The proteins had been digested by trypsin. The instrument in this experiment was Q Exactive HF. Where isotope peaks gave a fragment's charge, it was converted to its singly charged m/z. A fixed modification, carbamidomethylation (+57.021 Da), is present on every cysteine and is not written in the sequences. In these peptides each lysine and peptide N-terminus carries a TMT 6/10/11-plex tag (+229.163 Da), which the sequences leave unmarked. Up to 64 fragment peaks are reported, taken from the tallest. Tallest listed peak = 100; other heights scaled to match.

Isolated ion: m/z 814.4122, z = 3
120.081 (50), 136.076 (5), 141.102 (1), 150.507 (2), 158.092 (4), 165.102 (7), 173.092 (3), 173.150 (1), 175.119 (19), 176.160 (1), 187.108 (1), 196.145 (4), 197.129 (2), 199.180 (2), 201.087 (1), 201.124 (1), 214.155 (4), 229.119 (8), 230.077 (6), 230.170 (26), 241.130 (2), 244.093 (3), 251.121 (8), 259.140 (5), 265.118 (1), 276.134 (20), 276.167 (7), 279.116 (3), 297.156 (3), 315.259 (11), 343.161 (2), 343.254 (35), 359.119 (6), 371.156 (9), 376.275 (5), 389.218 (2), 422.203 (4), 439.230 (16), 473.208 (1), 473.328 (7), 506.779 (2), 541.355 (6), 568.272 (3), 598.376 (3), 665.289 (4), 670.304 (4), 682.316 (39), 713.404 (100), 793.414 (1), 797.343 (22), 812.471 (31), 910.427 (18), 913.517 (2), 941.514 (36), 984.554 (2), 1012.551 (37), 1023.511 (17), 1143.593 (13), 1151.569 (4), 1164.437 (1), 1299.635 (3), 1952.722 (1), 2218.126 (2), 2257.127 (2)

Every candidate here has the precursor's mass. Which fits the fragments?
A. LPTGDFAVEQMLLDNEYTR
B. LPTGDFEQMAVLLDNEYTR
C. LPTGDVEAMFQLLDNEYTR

C, LPTGDVEAMFQLLDNEYTR.

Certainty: confident
Matched peaks: 120.08 (imm. F), 136.08 (imm. Y), 158.09 (y1-NH3), 173.09 (internal EA-CO), 175.12 (y1), 201.09 (internal EA), 201.12 (internal VE-CO), 229.12 (internal VE), 230.08 (internal DN), 230.17 (tag ion), 244.09 (internal NE), 251.12 (internal MF-CO), 259.14 (y2-NH3), 265.12 (internal YT), 276.13 (internal FQ), 276.17 (y2), 279.12 (internal MF), 315.26 (a1), 343.16 (internal LDN), 343.25 (b1), 359.12 (internal DNE), 371.16 (internal PTGD), 389.22 (internal FQL), 422.20 (y3-NH3), 439.23 (y3), 541.36 (b3), 568.27 (y4), 598.38 (b4), 665.29 (y5-NH3), 682.32 (y5), 713.40 (b5), 797.34 (y6), 812.47 (b6), 910.43 (y7), 913.52 (a7), 941.51 (b7), 984.55 (a8), 1012.55 (b8), 1023.51 (y8), 1143.59 (b9), 1151.57 (y9)